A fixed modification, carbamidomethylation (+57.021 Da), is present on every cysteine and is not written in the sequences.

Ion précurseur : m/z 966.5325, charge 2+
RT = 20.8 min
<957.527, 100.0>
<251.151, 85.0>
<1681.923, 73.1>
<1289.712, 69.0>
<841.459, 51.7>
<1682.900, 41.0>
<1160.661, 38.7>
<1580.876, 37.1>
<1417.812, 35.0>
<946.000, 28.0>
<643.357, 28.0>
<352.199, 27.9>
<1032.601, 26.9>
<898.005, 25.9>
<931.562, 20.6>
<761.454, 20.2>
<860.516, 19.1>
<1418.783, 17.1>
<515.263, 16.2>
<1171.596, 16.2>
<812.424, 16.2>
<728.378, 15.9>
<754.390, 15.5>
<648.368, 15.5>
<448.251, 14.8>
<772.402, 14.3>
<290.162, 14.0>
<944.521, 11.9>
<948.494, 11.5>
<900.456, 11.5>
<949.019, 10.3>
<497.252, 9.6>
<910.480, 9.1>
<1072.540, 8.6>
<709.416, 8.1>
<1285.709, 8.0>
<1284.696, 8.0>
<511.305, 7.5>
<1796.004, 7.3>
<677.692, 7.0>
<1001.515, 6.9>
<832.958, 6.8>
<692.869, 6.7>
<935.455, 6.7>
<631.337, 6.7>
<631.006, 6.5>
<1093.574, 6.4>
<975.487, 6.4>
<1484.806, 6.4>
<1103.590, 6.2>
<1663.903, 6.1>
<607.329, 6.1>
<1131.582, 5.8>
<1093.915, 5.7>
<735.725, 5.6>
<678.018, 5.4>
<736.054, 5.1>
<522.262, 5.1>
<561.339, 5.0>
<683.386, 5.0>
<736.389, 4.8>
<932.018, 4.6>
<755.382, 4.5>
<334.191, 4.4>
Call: HLTYKEQTAVLSIATTR
Estimated probability: 99%
Lower-ranked matches: n/a
Chemical formula: C85H142N24O27 | Monoisotopic mass: 1931.0476 Da | Precursor mass error: +1.5 ppm | Cleavages seen: 13 of 16 | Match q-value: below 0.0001 | Neutral mass: 1931.050 Da
Annotated peaks:
<957.527, 100.0> precursor-H2O²⁺
<251.151, 85.0> b2
<1681.923, 73.1> y15
<1289.712, 69.0> y12
<841.459, 51.7> y15²⁺
<1682.900, 41.0> unassigned
<1160.661, 38.7> y11
<1580.876, 37.1> y14
<1417.812, 35.0> y13
<946.000, 28.0> unassigned
<643.357, 28.0> b5
<352.199, 27.9> b3
<1032.601, 26.9> y10
<898.005, 25.9> y16²⁺
<931.562, 20.6> y9
<761.454, 20.2> y7
<860.516, 19.1> y8
<1418.783, 17.1> unassigned
<515.263, 16.2> b4
<1171.596, 16.2> b10
<812.424, 16.2> unassigned
<728.378, 15.9> unassigned
<754.390, 15.5> b6-H2O
<648.368, 15.5> y6
<448.251, 14.8> y4
<772.402, 14.3> b6
<290.162, 14.0> unassigned
<944.521, 11.9> unassigned
<948.494, 11.5> unassigned
<900.456, 11.5> b7
<949.019, 10.3> unassigned
<497.252, 9.6> b4-H2O
<910.480, 9.1> unassigned
<1072.540, 8.6> b9
<709.416, 8.1> y13²⁺
<1285.709, 8.0> b11 iso1
<1284.696, 8.0> b11
<511.305, 7.5> unassigned
<1796.004, 7.3> unassigned
<677.692, 7.0> unassigned
<1001.515, 6.9> b8
<832.958, 6.8> y15-NH3²⁺
<692.869, 6.7> unassigned
<935.455, 6.7> unassigned
<631.337, 6.7> y6-NH3
<631.006, 6.5> unassigned
<1093.574, 6.4> unassigned
<975.487, 6.4> unassigned
<1484.806, 6.4> b13
<1103.590, 6.2> unassigned
<1663.903, 6.1> y15-H2O
<607.329, 6.1> unassigned
<1131.582, 5.8> unassigned
<1093.915, 5.7> unassigned
<735.725, 5.6> unassigned
<678.018, 5.4> unassigned
<736.054, 5.1> unassigned
<522.262, 5.1> unassigned
<561.339, 5.0> y5
<683.386, 5.0> unassigned
<736.389, 4.8> unassigned
<932.018, 4.6> unassigned
<755.382, 4.5> b6-NH3
<334.191, 4.4> b3-H2O

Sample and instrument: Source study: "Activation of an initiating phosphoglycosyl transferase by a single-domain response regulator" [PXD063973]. Sampled organism(s): Myxococcus xanthus DK 1622. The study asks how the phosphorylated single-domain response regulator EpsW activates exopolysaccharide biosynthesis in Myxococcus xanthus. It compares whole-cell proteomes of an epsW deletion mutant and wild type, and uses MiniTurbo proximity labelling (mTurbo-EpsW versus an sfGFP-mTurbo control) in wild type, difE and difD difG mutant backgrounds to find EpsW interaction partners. The sample: strain: DK1622 background; material: cells. Proteins were subjected to digestion with trypsin. Data were collected with HCD fragmentation on Orbitrap Exploris 480.